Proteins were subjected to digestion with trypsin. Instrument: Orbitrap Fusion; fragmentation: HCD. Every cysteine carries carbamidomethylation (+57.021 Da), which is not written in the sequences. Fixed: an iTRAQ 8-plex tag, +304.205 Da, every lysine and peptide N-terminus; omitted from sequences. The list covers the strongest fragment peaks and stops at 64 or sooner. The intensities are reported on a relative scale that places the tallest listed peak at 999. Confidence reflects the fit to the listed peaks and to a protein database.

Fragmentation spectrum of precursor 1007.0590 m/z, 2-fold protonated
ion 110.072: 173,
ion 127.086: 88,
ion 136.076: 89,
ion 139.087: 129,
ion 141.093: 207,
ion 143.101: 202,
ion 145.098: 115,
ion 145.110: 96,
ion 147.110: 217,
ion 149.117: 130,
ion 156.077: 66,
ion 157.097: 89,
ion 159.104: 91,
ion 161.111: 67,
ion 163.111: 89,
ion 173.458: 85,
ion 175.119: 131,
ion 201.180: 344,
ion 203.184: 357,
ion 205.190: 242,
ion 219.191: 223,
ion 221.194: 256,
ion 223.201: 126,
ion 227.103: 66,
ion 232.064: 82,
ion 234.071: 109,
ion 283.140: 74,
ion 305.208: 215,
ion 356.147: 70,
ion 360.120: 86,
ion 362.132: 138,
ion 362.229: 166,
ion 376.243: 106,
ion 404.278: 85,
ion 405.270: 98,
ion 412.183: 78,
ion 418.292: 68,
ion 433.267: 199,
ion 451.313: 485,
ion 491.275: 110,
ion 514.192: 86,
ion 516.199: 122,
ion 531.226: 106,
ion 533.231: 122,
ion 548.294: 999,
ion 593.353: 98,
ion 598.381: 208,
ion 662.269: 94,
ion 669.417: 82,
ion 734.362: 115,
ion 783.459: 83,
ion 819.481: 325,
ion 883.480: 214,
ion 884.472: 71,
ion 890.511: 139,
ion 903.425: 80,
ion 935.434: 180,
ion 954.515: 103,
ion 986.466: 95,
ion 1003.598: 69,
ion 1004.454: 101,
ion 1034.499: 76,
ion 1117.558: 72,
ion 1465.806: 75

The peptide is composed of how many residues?
Length: 13 residues.

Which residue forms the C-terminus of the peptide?
K, lysine.

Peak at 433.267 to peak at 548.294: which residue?
Gap: 115.027 | Match: aspartate (D) | Residue mass: 115.027

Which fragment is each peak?
y1 at 451.313, y2 at 598.381, y3 at 669.417, y4 at 783.459, y10 at 1465.806, b1 at 362.229, b2 at 433.267, b3 at 548.294, b6 at 903.425, b8 at 1117.558, b7-H2O at 986.466, a2 at 405.270, intact tag at 305.208

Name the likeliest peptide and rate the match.
* GADPEETILNAFK 99%

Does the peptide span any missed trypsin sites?
It has none.